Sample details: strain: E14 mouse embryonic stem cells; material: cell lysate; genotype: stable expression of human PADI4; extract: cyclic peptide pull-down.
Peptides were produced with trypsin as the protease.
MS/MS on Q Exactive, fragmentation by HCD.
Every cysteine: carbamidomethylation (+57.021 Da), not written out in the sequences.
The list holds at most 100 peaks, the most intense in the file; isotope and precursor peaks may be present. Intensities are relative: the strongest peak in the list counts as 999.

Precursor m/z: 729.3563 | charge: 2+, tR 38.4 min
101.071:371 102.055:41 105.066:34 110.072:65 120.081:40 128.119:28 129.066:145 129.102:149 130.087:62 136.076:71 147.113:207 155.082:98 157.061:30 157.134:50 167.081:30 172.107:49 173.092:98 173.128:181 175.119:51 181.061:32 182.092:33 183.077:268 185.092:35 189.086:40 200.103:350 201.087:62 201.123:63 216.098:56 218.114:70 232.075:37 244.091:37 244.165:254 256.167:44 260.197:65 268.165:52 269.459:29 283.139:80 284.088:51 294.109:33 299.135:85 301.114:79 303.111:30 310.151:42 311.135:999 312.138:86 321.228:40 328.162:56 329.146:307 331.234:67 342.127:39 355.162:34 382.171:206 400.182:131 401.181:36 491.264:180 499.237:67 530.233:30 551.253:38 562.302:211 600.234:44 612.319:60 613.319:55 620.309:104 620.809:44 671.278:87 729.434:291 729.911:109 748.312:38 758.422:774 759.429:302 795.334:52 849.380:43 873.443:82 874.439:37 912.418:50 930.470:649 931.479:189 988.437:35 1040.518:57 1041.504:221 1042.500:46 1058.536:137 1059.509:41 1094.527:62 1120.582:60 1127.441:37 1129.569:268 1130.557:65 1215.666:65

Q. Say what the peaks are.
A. y1 +K at 147.113, y2 +I at 260.197, y3 +A at 331.234, y4 +C at 491.264, y5 +A at 562.302, y7 +PV at 758.422, y8 +D at 873.443, y9 +G at 930.470, y10 +Q at 1058.536, y11 +A at 1129.569, b2 +EA at 201.087, b3 +Q at 329.146, b4 +A at 400.182, y1-H2O at 129.102, y1-NH3 at 130.087, y10-H2O at 1040.518, y10-NH3 at 1041.504, y12-H2O++ at 620.309, b2-H2O at 183.077, b3-H2O at 311.135, b4-H2O at 382.171, a1 at 102.055, a2 at 173.092, int. AQ-CO at 172.107, int. AQ at 200.103, int. AC at 232.075, int. PVA at 268.165, int. QGD at 301.114, int. ACA at 303.111, int. QAQ at 328.162, int. PVACA at 499.237, int. PVACAI at 612.319, imm. Q at 101.071, b3-H2O iso1 at 312.138, b4 iso1 at 401.181, y12-H2O++ iso1 at 620.809, y7 iso1 at 759.429, y8 iso1 at 874.439, y9 iso1 at 931.479, y10-NH3 iso1 at 1042.500

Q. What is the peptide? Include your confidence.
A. EAQAQGDPVACAIK - 99%

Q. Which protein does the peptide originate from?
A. Ribosome quality control complex subunit NEMF (Nemf, Q8CCP0), residues 384 to 397.

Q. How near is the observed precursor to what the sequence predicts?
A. The m/z calculates to 729.3563, so the error is 0.0 ppm.

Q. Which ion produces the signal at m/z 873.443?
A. Peak m/z 873.443 -> y8: the last 8 residues (DPVACAIK), charge 1+.